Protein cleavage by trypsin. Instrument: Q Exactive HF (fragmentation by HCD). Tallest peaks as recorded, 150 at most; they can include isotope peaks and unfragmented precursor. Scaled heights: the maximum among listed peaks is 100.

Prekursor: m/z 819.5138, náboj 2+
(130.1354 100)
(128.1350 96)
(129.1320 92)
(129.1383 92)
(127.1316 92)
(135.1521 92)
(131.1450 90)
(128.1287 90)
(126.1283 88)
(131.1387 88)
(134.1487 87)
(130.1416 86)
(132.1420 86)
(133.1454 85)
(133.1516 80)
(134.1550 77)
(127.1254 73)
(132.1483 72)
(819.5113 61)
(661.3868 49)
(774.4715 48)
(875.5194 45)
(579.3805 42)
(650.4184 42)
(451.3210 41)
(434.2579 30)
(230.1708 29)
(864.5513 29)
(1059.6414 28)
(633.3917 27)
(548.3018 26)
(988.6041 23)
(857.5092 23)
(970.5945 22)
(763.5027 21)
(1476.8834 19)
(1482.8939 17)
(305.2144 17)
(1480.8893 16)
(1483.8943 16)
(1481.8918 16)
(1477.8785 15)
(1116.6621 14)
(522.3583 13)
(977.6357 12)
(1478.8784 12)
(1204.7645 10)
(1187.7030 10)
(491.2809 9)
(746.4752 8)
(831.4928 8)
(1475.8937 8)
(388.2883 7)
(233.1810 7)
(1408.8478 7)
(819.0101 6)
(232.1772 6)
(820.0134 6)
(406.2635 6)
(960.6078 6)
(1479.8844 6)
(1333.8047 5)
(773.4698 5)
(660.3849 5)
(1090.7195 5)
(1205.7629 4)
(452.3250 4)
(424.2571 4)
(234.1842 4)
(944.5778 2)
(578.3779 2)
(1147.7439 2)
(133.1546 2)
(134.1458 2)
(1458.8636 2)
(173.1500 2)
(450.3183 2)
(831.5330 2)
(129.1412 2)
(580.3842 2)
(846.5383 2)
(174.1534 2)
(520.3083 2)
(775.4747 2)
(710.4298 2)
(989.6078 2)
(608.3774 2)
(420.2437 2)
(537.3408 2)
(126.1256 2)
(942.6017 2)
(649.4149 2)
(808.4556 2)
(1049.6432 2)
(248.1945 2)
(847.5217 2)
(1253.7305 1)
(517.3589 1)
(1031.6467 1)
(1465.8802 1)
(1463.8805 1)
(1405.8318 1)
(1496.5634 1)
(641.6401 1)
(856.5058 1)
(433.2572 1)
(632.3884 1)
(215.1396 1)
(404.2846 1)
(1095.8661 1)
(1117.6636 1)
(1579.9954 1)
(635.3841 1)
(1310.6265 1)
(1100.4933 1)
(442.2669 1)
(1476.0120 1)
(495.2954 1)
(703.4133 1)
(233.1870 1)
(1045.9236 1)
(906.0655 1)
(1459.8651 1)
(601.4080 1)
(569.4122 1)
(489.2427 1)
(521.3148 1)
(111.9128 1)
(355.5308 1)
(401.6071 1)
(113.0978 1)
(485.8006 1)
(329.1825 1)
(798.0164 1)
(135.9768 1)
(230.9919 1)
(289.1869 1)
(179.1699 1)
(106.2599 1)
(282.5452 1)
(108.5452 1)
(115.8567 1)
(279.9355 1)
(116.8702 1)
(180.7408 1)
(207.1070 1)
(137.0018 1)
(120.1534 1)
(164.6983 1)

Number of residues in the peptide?
Peptide length = 11 residues.

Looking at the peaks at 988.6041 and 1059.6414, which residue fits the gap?
It works out to 71.0373, which fits alanine (A) (residue mass 71.0371).

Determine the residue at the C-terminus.
Lysine [K].

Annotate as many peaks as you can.
451.3210 → y1
522.3583 → y2
579.3805 → y3
650.4184 → y4
763.5027 → y5
864.5513 → y6
977.6357 → y7
1090.7195 → y8
1147.7439 → y9
1204.7645 → y10
434.2579 → b1
491.2809 → b2
548.3018 → b3
661.3868 → b4
774.4715 → b5
875.5194 → b6
988.6041 → b7
1059.6414 → b8
1116.6621 → b9
1187.7030 → b10
633.3917 → y4-NH3
746.4752 → y5-NH3
846.5383 → y6-H2O
847.5217 → y6-NH3
960.6078 → y7-NH3
857.5092 → b6-H2O
970.5945 → b7-H2O
406.2635 → a1
520.3083 → a3
1031.6467 → a8
819.5113 → precursor²⁺
215.1396 → internal LT
305.2144 → whole tag
126.1256 → reporter ion
126.1283 → reporter ion
127.1254 → reporter ion
127.1316 → reporter ion
128.1287 → reporter ion
128.1350 → reporter ion
129.1320 → reporter ion
129.1383 → reporter ion
129.1412 → reporter ion
130.1354 → reporter ion
130.1416 → reporter ion
131.1387 → reporter ion
131.1450 → reporter ion
132.1420 → reporter ion
132.1483 → reporter ion
133.1454 → reporter ion
133.1516 → reporter ion
133.1546 → reporter ion
134.1458 → reporter ion
134.1487 → reporter ion
134.1550 → reporter ion
135.1521 → reporter ion
452.3250 → y1+i
521.3148 → a3+i
580.3842 → y3+i
775.4747 → b5+i
820.0134 → precursor²⁺+i
989.6078 → b7+i
1117.6636 → b9+i
1205.7629 → y10+i

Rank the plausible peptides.
[TMTpro]-EGGLLTLAGAK[TMTpro]
Assignment confidence: secure

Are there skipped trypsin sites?
Zero.

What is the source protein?
Dihydropteridine reductase (Qdpr, Q8BVI4), residues 125 to 135.

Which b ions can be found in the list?
b1, b2, b3, b4, b5, b6, b7, b8, b9 and b10.

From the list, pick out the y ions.
y1, y2, y3, y4, y5, y6, y7, y8, y9 and y10.